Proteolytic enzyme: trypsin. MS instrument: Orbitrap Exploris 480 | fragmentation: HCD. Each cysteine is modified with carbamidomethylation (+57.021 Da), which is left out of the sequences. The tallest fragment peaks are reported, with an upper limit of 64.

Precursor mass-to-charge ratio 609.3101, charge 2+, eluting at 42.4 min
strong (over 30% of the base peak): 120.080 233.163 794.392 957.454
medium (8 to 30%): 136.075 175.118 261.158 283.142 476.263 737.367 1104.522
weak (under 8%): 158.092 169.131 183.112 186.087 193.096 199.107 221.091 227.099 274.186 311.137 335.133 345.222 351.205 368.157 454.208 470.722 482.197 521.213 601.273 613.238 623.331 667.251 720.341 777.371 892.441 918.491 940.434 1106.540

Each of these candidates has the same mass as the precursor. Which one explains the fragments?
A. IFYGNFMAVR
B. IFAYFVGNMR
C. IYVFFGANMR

A fits best.

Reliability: very high
Annotation:
- 175.118: y1
- 274.186: y2
- 345.222: y3
- 476.263: y4
- 623.331: y5
- 737.367: y6
- 794.392: y7
- 957.454: y8
- 1104.522: y9
- 261.158: b2
- 158.092: y1-17
- 720.341: y6-17
- 777.371: y7-17
- 940.434: y8-17
- 470.722: y8-17^2+
- 233.163: a2
- 193.096: int YG-28
- 221.091: int YG
- 283.142: int FY-28
- 311.137: int FY
- 335.133: int YGN
- 368.157: int FYG
- 482.197: int FYGN
- 120.080: immonium F
- 136.075: immonium Y